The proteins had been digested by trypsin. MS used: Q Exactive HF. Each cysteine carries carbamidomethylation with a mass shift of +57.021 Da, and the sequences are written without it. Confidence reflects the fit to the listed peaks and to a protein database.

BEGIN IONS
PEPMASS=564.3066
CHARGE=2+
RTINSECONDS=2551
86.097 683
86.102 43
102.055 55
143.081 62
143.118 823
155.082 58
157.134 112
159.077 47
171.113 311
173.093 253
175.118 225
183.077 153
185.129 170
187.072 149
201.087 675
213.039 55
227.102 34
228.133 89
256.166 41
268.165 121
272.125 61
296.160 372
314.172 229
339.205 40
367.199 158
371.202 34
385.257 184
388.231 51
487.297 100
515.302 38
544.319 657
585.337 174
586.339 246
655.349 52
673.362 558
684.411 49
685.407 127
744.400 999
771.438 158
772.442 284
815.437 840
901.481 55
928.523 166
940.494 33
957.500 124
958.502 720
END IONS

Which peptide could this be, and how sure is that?
AVGESVAEPLR
Certainty: very strong, 99%

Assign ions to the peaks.
immonium L/I = 86.097, immonium E = 102.055, a2 = 143.118, b2 = 171.113, y1 = 175.118, b3 = 228.133, y3 = 385.257, y5 = 585.337, y6 = 684.411, y7 = 771.438, y9 = 957.500
Apparently also in the isolation window: EALAAEGVNVR [z=2] - b2 = 201.087, b3 = 314.172, y3 = 388.231, y4 = 487.297, y5 = 544.319, y6 = 673.362, y7 = 744.400, y8 = 815.437, y9 = 928.523